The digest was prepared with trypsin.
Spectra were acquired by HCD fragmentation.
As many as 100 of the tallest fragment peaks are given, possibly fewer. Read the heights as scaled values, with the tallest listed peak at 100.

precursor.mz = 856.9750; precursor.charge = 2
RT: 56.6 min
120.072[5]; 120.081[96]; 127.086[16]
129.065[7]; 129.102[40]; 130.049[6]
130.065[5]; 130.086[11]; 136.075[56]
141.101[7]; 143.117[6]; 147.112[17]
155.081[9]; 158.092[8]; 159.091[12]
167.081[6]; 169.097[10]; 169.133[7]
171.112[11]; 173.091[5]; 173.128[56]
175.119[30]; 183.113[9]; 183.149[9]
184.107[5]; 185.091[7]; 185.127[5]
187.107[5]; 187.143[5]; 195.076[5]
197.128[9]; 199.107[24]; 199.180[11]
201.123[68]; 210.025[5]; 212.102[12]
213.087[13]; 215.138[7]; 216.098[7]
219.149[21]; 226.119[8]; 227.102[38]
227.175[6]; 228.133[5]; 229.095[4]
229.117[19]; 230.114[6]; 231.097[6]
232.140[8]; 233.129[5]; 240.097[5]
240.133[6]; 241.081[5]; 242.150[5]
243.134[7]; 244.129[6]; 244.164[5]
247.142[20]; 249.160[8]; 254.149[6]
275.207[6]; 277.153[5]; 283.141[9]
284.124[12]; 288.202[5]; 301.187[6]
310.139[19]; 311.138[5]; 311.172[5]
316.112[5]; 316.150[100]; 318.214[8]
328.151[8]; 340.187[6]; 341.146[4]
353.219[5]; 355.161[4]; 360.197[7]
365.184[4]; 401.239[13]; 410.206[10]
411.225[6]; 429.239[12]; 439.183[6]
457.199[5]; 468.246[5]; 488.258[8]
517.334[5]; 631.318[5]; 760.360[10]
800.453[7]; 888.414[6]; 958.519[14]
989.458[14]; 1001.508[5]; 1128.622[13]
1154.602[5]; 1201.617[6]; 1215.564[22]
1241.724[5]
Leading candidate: unidentified